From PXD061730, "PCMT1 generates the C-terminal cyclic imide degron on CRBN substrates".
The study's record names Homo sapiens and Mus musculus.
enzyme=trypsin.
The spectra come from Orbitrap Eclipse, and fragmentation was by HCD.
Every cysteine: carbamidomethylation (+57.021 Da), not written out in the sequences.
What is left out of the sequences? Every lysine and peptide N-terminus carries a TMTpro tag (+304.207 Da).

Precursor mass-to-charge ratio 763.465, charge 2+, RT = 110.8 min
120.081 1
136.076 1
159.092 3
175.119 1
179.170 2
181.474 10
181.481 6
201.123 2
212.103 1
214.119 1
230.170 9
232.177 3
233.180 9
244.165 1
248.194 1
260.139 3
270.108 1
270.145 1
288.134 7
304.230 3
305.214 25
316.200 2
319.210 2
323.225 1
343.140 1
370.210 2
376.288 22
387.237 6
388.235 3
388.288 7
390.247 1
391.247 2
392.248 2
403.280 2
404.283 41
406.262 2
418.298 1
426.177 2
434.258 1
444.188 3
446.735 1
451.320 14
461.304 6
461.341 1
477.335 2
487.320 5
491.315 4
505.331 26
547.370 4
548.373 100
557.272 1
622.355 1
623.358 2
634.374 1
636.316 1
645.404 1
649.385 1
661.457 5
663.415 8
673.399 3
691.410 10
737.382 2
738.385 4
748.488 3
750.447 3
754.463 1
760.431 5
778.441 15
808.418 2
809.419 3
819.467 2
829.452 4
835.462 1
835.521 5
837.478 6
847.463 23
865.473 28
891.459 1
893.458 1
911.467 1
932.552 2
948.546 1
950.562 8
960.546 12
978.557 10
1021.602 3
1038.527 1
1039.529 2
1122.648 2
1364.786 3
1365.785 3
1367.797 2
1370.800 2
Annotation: immonium W at 159.09, internal-SI at 201.12, internal-TW-CO at 260.14, internal-TW at 288.13, intact tag at 305.21, a1+ at 376.29, b1+ at 404.28, y1+ at 451.32, a2+ at 477.34, b2-H2O+ at 487.32, b2+ at 505.33, y2+ at 548.37, y3+ at 661.46, a3+ at 663.42, b3-H2O+ at 673.40, b3+ at 691.41, y4+ at 748.49, a4+ at 750.45, parent-H2O++ at 754.46, b4-H2O+ at 760.43, b4+ at 778.44, y5+ at 835.52, a5+ at 837.48, b5-H2O+ at 847.46, b5+ at 865.47, a6+ at 950.56, b6-H2O+ at 960.55, b6+ at 978.56, y6+ at 1021.60, y7+ at 1122.65
Proposed sequence: VTWSSIPK
ID confidence: near certain, 99%
Alternatives: n/a
Modifications: only the fixed ones; Molecular formula: C59[13C]14H118N12[15N]4O18; Calculated monoisotopic mass: 1524.9161 Da; Share of listed intensity explained: 72%; Bonds covered: 7 of 7; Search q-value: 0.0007; Protein match: Neural cell adhesion molecule L1-like protein (Chl1, P70232); Position in protein: 828-835